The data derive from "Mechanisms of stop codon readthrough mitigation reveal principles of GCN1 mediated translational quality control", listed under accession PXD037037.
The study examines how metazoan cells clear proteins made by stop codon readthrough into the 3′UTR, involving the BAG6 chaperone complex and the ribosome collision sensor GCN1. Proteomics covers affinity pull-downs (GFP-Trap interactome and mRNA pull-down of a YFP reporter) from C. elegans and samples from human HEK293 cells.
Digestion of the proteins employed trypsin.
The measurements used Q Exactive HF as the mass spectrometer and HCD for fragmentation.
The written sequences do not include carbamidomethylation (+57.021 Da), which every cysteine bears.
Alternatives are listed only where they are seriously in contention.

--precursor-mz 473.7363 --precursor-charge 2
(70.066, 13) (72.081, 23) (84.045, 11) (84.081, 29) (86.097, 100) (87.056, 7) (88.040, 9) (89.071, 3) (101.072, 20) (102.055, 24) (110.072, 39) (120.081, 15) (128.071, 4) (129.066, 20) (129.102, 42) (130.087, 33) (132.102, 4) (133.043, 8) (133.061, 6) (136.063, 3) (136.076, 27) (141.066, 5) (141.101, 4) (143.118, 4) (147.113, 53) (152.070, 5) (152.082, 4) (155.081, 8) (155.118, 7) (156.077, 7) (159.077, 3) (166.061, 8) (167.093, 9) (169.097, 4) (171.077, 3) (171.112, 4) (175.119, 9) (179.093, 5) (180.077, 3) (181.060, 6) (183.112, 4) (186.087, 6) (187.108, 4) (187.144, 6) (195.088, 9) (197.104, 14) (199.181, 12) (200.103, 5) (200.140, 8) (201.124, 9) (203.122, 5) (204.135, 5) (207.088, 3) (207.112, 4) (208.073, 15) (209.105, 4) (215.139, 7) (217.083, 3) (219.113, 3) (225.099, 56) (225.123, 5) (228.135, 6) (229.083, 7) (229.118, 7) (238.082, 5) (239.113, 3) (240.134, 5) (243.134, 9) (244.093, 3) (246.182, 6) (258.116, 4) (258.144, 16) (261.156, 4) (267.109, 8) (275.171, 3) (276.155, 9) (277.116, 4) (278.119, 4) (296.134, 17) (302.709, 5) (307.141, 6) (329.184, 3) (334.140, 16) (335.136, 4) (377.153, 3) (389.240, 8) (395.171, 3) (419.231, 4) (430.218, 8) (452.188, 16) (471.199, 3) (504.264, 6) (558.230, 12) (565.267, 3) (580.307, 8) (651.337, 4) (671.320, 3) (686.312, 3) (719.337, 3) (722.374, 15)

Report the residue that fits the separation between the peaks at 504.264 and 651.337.
The step is 147.073; phenylalanine (F) has residue mass 147.068 and matches it.

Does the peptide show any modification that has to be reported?
No reportable modification.

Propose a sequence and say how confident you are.
1. SHAFDLEK: confident

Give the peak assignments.
* 84.045 = imm. E-18
* 84.081 = imm. K-17
* 86.097 = imm. L/I
* 88.040 = imm. D
* 102.055 = imm. E
* 110.072 = imm. H
* 120.081 = imm. F
* 129.102 = y1-18
* 130.087 = y1-17
* 147.113 = y1
* 197.104 = a2
* 207.088 = b2-18
* 225.099 = b2
* 258.144 = y2-18
* 276.155 = y2
* 296.134 = b3
* 334.140 = int AFD
* 389.240 = y3
* 430.218 = y7^2+
* 471.199 = int HAFD
* 504.264 = y4
* 558.230 = b5
* 651.337 = y5
* 671.320 = b6
* 722.374 = y6

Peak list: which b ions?
b2, b3, b5 and b6.

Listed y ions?
y1, y2, y3, y4, y5, y6 and y7.

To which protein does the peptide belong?
Nicastrin (aph-2, Q23316, Caenorhabditis elegans), residues 426 to 433.